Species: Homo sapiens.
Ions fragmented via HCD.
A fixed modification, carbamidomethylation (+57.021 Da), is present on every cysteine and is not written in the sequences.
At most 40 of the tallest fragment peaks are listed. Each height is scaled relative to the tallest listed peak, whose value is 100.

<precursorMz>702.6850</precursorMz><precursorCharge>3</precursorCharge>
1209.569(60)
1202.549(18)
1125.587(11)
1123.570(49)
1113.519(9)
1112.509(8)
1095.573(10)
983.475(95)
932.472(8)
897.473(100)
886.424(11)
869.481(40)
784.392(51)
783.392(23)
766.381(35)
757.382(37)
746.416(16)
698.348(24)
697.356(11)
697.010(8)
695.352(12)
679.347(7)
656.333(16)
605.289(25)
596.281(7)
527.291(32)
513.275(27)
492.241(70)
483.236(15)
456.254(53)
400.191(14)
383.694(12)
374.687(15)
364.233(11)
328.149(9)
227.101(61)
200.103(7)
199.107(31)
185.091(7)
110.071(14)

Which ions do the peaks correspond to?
{"y4": 456.25, "y5 +A": 527.29, "y6 +Q(deam)": 656.33, "y7 +T": 757.38, "y8 +E": 886.42, "y9 +P": 983.48, "y9++": 492.24, "y10 +E": 1112.51, "y11 +P": 1209.57, "y11++": 605.29, "b3 +RQD": 400.19, "b4 +L": 513.28, "b6 +PS": 697.36, "b7 +S": 784.39, "b8 +L": 897.47, "b10 +PE": 1123.57, "y9-H2O++": 483.24, "y11-H2O++": 596.28, "b6-H2O": 679.35, "b7-H2O": 766.38, "b7-H2O++": 383.69, "a8": 869.48, "a10": 1095.57, "parent-NH3+++": 697.01, "int(PS)": 185.09, "int(PE-CO)": 199.11, "int(PE)": 227.10, "int(PET)": 328.15, "y10 13C": 1113.52}

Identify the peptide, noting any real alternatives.
1) RQDLPSSLPEPETQ(deam)APPRS: 0.99

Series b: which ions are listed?
b3, b4, b6, b7, b8 and b10.

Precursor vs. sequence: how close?
The expected m/z is 702.6869, making the error -2.7 ppm.